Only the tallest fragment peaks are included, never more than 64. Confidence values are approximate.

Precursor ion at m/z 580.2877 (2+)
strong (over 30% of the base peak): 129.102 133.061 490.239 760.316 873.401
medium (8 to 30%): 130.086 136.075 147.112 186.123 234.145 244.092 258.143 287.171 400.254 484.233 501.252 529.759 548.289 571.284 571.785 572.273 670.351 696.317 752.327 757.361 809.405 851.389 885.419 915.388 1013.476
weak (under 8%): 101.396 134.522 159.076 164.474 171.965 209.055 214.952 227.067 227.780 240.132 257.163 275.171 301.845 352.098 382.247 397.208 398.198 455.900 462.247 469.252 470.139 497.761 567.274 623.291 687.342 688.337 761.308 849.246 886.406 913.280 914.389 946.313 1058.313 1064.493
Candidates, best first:
  TGKLEM[Oxidation]SYSK (99%)
Modified residues: oxidation on M6
Elemental formula: C49H82N12O18S
Precursor mass error: +1.5 ppm
Protein match: UDP-N-acetylglucosamine--dolichyl-phosphate N-acetylglucosaminephosphotransferase (DPAGT1, Q9H3H5)
Organism: Homo sapiens
Precursor neutral mass: 1158.561 Da
Marked peaks: 129.102 -> y1-H2O, 130.086 -> y1-NH3, 136.075 -> immonium Y, 147.112 -> y1, 159.076 -> b2, 234.145 -> y2, 287.171 -> b3, 382.247 -> b4-H2O, 397.208 -> y3, 400.254 -> b4, 469.252 -> y8-CH4SO^2+, 497.761 -> y9-CH4SO^2+, 501.252 -> y8^2+, 529.759 -> y9^2+, 548.289 -> prec-CH4SO^2+, 567.274 -> y5-CH4SO, 571.284 -> prec-H2O^2+, 696.317 -> y6-CH4SO, 760.316 -> y6, 809.405 -> y7-CH4SO, 873.401 -> y7

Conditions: The sample derives from Homo sapiens. Digested with trypsin. These are HCD spectra.